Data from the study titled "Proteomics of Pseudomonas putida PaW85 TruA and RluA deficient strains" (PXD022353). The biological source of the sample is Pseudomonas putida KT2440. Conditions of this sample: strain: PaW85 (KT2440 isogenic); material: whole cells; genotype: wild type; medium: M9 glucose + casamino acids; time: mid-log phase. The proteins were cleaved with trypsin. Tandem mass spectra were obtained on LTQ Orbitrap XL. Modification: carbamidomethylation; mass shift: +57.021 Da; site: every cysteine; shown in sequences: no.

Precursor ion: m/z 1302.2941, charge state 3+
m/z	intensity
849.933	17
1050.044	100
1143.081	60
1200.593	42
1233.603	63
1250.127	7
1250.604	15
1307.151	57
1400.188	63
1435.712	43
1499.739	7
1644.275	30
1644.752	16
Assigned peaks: 1050.044 [y18++], 1143.081 [y20++ +GE], 1200.593 [y21++ +D], 1250.127 [y22++ +V], 1307.151 [y23++ +N], 1400.188 [y24++ +W], 1435.712 [y25++ +A], 1499.739 [y26++ +Q]
Peptide candidates:
1. ALFDTACQQAWNVDGEPGFVYTLDWADRPVVHAR - 90%
Modifications: only the fixed ones; Monoisotopic mass: 3903.8427 Da; Explained intensity: 73%; Bonds covered: 8 of 33; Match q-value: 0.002; Source protein: Aldose-ketose isomerase (yihS, Q88P39); Observed mass: 3903.860 Da; Order not fixed by the main ion series: A1-Q8, G15-E16, P17-R34